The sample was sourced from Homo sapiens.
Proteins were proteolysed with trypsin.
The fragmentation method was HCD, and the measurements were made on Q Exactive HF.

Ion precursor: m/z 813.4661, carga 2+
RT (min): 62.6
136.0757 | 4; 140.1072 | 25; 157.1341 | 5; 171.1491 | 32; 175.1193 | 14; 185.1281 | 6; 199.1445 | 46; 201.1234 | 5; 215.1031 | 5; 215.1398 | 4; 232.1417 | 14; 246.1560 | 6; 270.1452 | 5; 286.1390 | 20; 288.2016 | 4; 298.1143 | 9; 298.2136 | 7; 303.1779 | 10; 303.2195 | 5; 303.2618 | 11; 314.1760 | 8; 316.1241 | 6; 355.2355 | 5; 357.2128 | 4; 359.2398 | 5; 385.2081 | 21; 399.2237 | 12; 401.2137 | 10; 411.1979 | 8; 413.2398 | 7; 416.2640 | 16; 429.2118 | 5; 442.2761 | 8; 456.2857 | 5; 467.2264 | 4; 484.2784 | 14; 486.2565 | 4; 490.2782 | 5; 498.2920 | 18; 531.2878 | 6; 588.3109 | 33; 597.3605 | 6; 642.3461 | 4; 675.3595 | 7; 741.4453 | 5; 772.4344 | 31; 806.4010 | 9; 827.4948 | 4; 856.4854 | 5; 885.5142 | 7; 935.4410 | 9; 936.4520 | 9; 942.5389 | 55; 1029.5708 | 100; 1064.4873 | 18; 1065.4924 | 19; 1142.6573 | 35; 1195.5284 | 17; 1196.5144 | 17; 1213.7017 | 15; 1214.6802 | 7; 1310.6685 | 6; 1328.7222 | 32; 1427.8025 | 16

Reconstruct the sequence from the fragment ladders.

Converting the precursor at m/z 813.4661 (2+) to neutral mass gives 1624.918 Da.

y-ion ladder, read starting at the C-terminus, from H2O plus a proton (19.018):
y1 175.1193: +156.1015 = R
y2 232.1417: +57.0224 = G
y3 303.1779: +71.0362 = A
y4 416.2640: +113.0861 = L/I
y5 531.2878: +115.0238 = D
y6 588.3109: +57.0231 = G
y(n) 772.4344: +184.1235 = a gap (could be A + L/I, in either order)
y(n) 885.5142: +113.0798 = L/I
y(n) 942.5389: +57.0247 = G
y(n) 1029.5708: +87.0319 = S
y(n) 1142.6573: +113.0865 = L/I
y(n) 1213.7017: +71.0444 = A
y(n) 1328.7222: +115.0205 = D
y(n) 1427.8025: +99.0803 = V
Between the last y ion and the whole peptide (MH+): 198.12 = possibly V + V

Reading the b ions from the N-terminus, with a proton (1.007) as the start:
b2 199.1445: +198.1372 = possibly V + V
b3 298.2136: +99.0691 = V
b4 413.2398: +115.0262 = D
b5 484.2784: +71.0386 = A
b6 597.3605: +113.0821 = L/I

Sequence with mass gaps: <198.1372>VDALSGL<184.1235>GDLAGR. Mass does not tell L from I, so L stands for either.

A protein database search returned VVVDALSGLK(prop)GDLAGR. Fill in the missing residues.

VV accounts for the 198.1372 gap (calc. 198.137).
K(prop) accounts for the 184.1235 gap (calc. 184.121).
The peptide's calculated mass is 1624.915 Da.

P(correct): 0.90
Assigned peaks: 157.1341 is int. AL-CO | 171.1491 is a2 | 175.1193 is y1 | 185.1281 is int. AL | 199.1445 is b2 | 201.1234 is int. LS | 215.1031 is int. VD | 232.1417 is y2 | 286.1390 is int. VDA | 298.2136 is b3 | 303.1779 is y3 | 355.2355 is int. GLK(prop) | 385.2081 is int. VVDA | 399.2237 is int. VDAL | 413.2398 is b4 | 416.2640 is y4 | 456.2857 is a5 | 484.2784 is b5 | 531.2878 is y5 | 588.3109 is y6 | 597.3605 is b6 | 772.4344 is y7 | 885.5142 is y8 | 942.5389 is y9 | 1029.5708 is y10 | 1142.6573 is y11 | 1213.7017 is y12 | 1328.7222 is y13 | 1427.8025 is y14